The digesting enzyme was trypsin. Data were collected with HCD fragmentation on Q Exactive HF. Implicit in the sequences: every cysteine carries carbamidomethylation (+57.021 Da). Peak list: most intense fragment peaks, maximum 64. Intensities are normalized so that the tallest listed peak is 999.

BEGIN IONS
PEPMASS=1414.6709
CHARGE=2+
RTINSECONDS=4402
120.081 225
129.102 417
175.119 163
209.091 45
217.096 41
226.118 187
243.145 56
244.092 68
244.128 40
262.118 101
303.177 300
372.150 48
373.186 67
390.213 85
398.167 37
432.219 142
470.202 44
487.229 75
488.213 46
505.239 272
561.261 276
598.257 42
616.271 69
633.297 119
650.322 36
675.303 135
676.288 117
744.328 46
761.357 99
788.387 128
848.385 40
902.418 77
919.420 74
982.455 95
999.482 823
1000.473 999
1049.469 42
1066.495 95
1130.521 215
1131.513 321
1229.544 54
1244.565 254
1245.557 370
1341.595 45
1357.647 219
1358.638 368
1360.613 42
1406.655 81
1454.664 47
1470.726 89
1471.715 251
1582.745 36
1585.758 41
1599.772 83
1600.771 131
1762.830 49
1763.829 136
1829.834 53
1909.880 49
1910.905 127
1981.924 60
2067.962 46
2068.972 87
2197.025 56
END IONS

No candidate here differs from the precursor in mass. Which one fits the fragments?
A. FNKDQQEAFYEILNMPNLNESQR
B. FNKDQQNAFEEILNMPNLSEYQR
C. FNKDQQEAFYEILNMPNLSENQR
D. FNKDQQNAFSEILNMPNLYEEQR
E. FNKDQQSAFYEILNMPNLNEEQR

Answer E: FNKDQQSAFYEILNMPNLNEEQR.

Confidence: firm, 99%
Fragment ions:
120.081  imm. F
175.119  y1
243.145  internal-NK
244.092  internal-DQ
244.128  internal-KD
262.118  b2
303.177  y2
372.150  internal-DQQ
373.186  b3-NH3
390.213  b3
432.219  y3
487.229  b4-H2O
488.213  b4-NH3
505.239  b4
561.261  y4
616.271  b5-NH3
633.297  b5
675.303  y5
744.328  b6-NH3
761.357  b6
788.387  y6
848.385  b7
919.420  b8
982.455  y8-NH3
999.482  y8
1049.469  b9-NH3
1066.495  b9
1130.521  y9
1229.544  b10
1244.565  y10
1357.647  y11
1454.664  b12-NH3
1470.726  y12
1582.745  y13-NH3
1599.772  y13
1600.771  y13 M+1
1762.830  y14
1829.834  b15
2067.962  y17
2068.972  y17 M+1